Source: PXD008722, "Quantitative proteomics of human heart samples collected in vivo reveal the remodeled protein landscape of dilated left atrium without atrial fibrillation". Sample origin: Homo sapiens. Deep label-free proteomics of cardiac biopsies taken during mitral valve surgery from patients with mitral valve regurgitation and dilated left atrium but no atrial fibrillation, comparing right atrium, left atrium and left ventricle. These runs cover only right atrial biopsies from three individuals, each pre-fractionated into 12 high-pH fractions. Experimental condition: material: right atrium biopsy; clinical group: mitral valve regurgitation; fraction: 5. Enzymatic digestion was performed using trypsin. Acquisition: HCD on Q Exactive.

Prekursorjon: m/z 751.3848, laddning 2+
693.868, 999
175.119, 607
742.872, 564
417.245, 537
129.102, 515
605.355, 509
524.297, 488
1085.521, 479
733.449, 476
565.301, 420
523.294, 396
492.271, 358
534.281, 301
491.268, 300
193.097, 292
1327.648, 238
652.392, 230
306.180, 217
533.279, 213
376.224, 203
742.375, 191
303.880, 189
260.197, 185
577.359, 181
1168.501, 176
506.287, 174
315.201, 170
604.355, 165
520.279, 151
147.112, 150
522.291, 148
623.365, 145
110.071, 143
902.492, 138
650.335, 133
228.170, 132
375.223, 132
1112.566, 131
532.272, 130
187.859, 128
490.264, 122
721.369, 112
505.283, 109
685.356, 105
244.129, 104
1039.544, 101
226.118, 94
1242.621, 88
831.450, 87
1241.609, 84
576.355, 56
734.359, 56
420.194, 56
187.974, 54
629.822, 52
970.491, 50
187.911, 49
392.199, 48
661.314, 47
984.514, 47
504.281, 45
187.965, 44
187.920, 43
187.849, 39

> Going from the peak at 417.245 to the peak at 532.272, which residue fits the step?
gap=115.027; residue=aspartate (D); residue mass=115.027

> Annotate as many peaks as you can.
y1 at 175.119; y3 at 417.245; y4 at 532.272; y5 at 661.314; y10^2+ at 565.301; y11^2+ at 629.822; y12^2+ at 693.868; b2 at 244.129; b7 at 685.356; b9 at 970.491; b10 at 1085.521; b12 at 1327.648; y8-17 at 984.514; y8-18^2+ at 492.271; y10-17 at 1112.566; y11-17 at 1241.609; b2-18 at 226.118; p-18^2+ at 742.375; p-17^2+ at 742.872; y11-17 isotope at 1242.621

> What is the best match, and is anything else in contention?
DKEGAALREDLER (99%)

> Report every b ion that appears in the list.
b2, b7, b9, b10 and b12.

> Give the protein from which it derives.
FYVE and coiled-coil domain-containing protein 1 (FYCO1, Q9BQS8), residues 1078 to 1090.